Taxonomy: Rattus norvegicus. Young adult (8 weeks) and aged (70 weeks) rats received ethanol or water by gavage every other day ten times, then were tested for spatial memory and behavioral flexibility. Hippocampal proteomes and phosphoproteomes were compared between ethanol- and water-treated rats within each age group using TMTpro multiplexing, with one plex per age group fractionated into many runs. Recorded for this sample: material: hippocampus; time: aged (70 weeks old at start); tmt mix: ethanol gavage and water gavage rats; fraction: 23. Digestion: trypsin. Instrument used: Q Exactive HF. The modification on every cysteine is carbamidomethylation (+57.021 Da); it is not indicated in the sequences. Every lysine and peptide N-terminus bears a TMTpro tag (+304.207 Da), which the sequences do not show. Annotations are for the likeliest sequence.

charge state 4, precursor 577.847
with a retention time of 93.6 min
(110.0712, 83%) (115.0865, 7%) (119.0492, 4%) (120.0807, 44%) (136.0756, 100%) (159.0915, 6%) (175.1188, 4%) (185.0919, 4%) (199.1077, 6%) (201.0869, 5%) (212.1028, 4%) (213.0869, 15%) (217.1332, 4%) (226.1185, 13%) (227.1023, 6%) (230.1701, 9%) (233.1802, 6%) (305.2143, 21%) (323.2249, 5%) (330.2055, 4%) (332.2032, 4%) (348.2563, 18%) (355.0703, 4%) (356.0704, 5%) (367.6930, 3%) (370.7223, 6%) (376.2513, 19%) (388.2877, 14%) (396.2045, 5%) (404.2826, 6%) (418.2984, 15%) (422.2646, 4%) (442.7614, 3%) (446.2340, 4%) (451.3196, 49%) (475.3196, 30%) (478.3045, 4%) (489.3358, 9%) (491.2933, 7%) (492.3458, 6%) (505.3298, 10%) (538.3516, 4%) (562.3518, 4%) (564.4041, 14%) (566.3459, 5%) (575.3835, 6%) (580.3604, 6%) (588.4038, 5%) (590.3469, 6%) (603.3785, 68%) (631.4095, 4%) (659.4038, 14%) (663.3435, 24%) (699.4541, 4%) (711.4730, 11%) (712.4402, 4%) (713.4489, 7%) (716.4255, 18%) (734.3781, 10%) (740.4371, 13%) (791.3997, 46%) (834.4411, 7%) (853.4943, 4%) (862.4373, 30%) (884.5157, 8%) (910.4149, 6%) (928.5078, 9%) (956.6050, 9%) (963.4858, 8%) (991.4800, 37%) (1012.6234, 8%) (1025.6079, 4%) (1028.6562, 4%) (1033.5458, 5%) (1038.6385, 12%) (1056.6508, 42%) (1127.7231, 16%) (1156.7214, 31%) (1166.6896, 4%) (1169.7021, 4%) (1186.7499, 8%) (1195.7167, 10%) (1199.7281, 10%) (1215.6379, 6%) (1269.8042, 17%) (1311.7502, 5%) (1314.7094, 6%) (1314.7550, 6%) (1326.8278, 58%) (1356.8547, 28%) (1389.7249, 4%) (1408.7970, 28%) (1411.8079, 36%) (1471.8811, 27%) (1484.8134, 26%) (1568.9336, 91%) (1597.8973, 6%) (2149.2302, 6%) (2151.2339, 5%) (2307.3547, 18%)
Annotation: no ion series assigned
Leading candidate: unassigned
Precursor neutral mass: 2307.359 Da